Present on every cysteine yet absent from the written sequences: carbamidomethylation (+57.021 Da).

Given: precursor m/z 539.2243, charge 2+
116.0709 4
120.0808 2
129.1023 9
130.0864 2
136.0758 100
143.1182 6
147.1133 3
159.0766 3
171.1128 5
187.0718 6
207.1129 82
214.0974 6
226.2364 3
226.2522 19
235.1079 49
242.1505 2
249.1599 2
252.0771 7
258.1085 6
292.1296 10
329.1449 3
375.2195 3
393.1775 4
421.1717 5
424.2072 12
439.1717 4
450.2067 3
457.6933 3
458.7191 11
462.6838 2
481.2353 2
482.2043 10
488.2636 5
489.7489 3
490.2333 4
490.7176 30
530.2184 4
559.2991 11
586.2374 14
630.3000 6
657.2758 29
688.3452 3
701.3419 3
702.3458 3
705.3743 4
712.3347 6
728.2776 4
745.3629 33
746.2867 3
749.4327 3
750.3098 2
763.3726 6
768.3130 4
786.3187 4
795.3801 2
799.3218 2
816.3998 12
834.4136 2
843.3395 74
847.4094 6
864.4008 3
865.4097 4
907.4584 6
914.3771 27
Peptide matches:
* YAGEAFRS(ph)P - 0.99
Matched intensity: 71%
Cleavages seen: 8 of 8
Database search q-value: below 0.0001
Residues the ladder does not order: none
Assigned peaks:
m/z 136.0758: imm(Y)
m/z 207.1129: a2
m/z 843.3395: y7
m/z 235.1079: b2
m/z 745.3629: y7-H3PO4
m/z 657.2758: y5
m/z 914.3771: y8
m/z 586.2374: y4
m/z 816.3998: y8-H3PO4
m/z 559.2991: y5-H3PO4
m/z 292.1296: b3
m/z 258.1085: int(AGE)
m/z 187.0718: int(GE)
m/z 421.1717: b4
m/z 488.2636: y4-H3PO4
m/z 439.1717: y3
m/z 490.2333: precursor-H3PO4(2+)
m/z 393.1775: a4
m/z 786.3187: y6
m/z 530.2184: precursor-H2O(2+)
m/z 116.0709: y1
m/z 768.3130: y6-H2O
m/z 688.3452: y6-H3PO4
m/z 864.4008: b8-H3PO4
m/z 457.6933: y8(2+)
m/z 329.1449: y5(2+)
m/z 159.0766: int(GE-CO)
m/z 120.0808: imm(F)
m/z 795.3801: b7

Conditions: The biological source of the sample is Arabidopsis thaliana. Phosphopeptides enriched by HAMMOC (hydroxy acid-modified metal oxide chromatography); label-free quantification by data-dependent acquisition on a Q Exactive. Recorded for this sample: strain: Col-0; genotype: wild type; material: shoot; treatment: abscisic acid (ABA); dose: 50 µM; time: 90 min; extract: phosphopeptide enrichment (HAMMOC). Protease for the digest: trypsin. Instrument and fragmentation method: Q Exactive, HCD.